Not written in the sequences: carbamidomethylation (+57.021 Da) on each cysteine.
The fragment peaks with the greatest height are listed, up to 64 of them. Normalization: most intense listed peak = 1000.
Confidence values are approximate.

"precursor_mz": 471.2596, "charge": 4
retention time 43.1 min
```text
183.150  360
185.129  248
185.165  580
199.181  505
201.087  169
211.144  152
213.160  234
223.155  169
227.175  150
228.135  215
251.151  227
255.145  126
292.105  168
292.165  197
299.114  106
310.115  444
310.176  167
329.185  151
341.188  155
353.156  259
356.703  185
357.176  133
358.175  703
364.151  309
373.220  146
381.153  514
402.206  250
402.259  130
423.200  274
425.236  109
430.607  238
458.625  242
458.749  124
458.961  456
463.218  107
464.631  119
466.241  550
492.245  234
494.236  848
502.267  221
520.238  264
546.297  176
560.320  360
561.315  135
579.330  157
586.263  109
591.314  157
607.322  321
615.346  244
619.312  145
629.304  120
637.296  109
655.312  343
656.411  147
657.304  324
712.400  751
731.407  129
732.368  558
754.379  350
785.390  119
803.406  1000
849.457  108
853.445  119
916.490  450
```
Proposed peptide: YKAEYVVILAGDHIYK
Estimated confidence: very high, 99%
Elemental formula: C90H136N20O24
Calculated monoisotopic mass: 1881.0036 Da
Matched intensity: 40%
Bonds covered: 10 of 15
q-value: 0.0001
Precursor neutral mass: 1881.009 Da
Order taken from the database: Y1-K2, A3-E4, G11-D12, H13-I14, Y15-K16
Fragment matches: {"b2+": 292.17, "int GDH": 310.12, "y2+": 310.18, "int KAE": 329.19, "int LAGD": 357.18, "y6-NH3++": 358.18, "int AEY": 364.15, "int AGDH": 381.15, "y7++": 402.21, "int GDHI": 423.20, "y8++": 458.75, "int AEYV": 463.22, "b4+": 492.25, "y4+": 560.32, "b5-H2O+": 637.30, "b5+": 655.31, "y6+": 732.37, "b6+": 754.38, "y7-H2O+": 785.39, "y7+": 803.41, "b7+": 853.45, "y8+": 916.49}
Likely co-fragmented peptide: WNM[Oxidation]LHPLETPR (3+), giving y3+ 373.22, y5+ 615.35, y6+ 712.40, y7+ 849.46

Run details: Experimental condition: organism: Escherichia coli prey with Bdellovibrio bacteriovorus predator; strain: B. bacteriovorus HD100 Δbd0875 on E. coli S17-1; material: empty bdelloplasts enriched by Percoll gradient; genotype: predator deletion of bd0875 (MIDAS adhesin). The sample was digested using trypsin. How were the spectra acquired? On Q Exactive, using HCD.